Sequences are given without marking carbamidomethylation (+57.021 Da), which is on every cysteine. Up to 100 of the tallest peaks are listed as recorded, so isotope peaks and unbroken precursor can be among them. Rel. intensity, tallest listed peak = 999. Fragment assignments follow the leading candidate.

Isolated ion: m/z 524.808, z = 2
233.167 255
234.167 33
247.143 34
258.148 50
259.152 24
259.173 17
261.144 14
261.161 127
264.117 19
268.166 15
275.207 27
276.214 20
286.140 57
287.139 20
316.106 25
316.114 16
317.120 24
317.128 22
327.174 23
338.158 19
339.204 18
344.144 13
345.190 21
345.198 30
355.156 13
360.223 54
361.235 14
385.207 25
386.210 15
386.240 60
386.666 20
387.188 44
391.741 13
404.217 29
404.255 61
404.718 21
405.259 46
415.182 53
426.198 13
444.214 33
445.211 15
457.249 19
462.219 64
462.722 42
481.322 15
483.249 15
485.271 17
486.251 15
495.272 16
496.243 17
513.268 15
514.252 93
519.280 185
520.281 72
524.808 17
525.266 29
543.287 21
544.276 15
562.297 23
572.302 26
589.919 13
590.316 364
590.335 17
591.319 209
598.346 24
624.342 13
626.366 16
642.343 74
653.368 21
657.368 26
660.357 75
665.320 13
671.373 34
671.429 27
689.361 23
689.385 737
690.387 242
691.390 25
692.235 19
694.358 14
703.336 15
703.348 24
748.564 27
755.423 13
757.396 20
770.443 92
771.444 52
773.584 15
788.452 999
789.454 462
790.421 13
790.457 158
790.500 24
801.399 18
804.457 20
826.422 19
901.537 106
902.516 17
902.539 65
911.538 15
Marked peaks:
233.167 → a2
261.161 → b2
275.207 → y2
286.140 → internal-VAD
316.114 → internal-ADE
345.198 → y6^2
360.223 → b3
385.207 → internal-VVAD
386.240 → y3-18
404.255 → y3
415.182 → internal-VADE
444.214 → internal-ADEK
519.280 → y4
520.281 → y4 isotope
524.808 → precursor^2
572.302 → y5-18
590.316 → y5
591.319 → y5 isotope
671.373 → y6-18
689.385 → y6
690.387 → y6 isotope
691.390 → y6 2nd isotope
770.443 → y7-18
771.444 → y7-18 isotope
788.452 → y7
789.454 → y7 isotope
790.457 → y7 2nd isotope
901.537 → y8
902.539 → y8 isotope
Peptide: FIVVADEKK - very high, 99%
PTMs: none
Monoisotopic mass: 1047.5964 Da
Matched intensity: 73%
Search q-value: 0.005
Measured neutral mass: 1047.601 Da

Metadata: Derived from Adineta vaga. Sample details: material: whole animal soluble protein extract. Digestion of the proteins employed trypsin. MS used: timsTOF Pro.